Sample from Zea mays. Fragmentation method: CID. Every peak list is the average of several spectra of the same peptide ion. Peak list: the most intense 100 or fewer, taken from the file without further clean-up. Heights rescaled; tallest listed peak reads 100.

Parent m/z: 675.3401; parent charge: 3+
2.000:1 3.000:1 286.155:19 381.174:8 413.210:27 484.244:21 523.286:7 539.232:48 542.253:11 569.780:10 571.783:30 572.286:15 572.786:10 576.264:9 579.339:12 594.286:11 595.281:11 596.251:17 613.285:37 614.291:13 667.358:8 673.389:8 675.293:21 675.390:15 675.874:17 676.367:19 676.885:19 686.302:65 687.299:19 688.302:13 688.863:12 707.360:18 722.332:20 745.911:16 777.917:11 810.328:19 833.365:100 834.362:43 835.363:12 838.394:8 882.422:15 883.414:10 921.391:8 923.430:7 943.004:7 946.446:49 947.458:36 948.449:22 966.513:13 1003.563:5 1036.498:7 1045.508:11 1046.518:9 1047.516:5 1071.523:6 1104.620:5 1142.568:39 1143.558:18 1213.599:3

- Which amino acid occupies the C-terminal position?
  Arginine (R).

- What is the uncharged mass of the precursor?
  Subtract 1.00728 from the m/z and multiply the result by 3: 2022.998 Da.

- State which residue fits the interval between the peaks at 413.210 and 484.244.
  The gap comes to 71.034. The residue that fits is alanine (A), residue mass 71.037.

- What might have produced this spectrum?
  1) AAQAAAEPTAPVLFFFGC[Carbamidomethyl]R	firm

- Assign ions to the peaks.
    413.210 b5
  484.244 b6
  539.232 y4
  571.783 y9^2
  572.286 y9^2+i
  572.786 y9^2+2i
  579.339 int PTAPVL
  595.281 b7-H2O
  613.285 b7
  614.291 b7+i
  686.302 y5
  687.299 y5+i
  688.302 y5+2i
  833.365 y6
  834.362 y6+i
  835.363 y6+2i
  882.422 b10
  883.414 b10+i
  946.446 y7
  947.458 y7+i
  948.449 y7+2i
  1045.508 y8
  1046.518 y8+i
  1047.516 y8+2i
  1142.568 y9
  1143.558 y9+i
  1213.599 y10